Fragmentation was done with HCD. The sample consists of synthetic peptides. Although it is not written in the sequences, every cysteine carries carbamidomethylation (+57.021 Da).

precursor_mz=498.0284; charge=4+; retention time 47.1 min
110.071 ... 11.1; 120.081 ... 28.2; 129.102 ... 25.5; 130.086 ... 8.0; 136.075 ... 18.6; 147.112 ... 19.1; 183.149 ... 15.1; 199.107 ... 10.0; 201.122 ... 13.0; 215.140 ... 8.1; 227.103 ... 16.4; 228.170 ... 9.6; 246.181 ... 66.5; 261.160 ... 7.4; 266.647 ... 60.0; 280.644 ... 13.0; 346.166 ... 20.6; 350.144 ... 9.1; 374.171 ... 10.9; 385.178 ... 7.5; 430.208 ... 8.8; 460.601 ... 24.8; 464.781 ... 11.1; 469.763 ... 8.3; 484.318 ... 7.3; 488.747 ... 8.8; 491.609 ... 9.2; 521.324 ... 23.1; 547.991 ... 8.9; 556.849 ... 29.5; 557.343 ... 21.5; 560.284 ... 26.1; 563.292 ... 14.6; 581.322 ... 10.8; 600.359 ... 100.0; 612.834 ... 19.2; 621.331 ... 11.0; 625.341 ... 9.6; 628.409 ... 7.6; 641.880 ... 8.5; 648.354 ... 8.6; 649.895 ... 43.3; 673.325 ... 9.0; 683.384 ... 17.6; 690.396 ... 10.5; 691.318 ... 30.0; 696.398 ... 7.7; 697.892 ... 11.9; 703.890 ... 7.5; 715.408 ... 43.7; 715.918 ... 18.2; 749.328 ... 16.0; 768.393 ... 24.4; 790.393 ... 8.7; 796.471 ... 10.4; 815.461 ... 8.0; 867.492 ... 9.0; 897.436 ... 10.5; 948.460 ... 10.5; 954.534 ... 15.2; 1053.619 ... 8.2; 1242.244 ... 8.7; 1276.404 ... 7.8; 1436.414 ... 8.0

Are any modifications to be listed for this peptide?
Negative.

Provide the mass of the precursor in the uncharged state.
Using (m/z − 1.00728) × 4, the mass is 1988.084 Da.

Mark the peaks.
147.112: y1 +K; 246.181: y2 +V; 815.461: y7; 464.781: y8^2 +L; 521.324: y9^2 +L; 556.849: y10^2 +A; 600.359: y11^2 +S; 649.895: y12^2 +V; 715.408: y13^2 +M; 350.144: b3 +PDH; 560.284: b5 +PL; 280.644: b5^2; 691.318: b6 +M; 346.166: b6^2; 790.393: b7 +V; 948.460: b9 +SA; 129.102: y1-H2O; 130.086: y1-NH3; 228.170: y2-H2O; 673.325: b6-H2O; 430.208: b8-H2O^2; 110.071: immonium H

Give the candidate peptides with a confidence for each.
PDHPLMVSALLQLRGDVK - almost certain, 99%

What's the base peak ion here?
The peak at m/z 600.359 belongs to y11^2, i.e. the last 11 residues (SALLQLRGDVK), charge 2+.

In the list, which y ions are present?
y1, y2, y7, y8, y9, y10, y11, y12 and y13.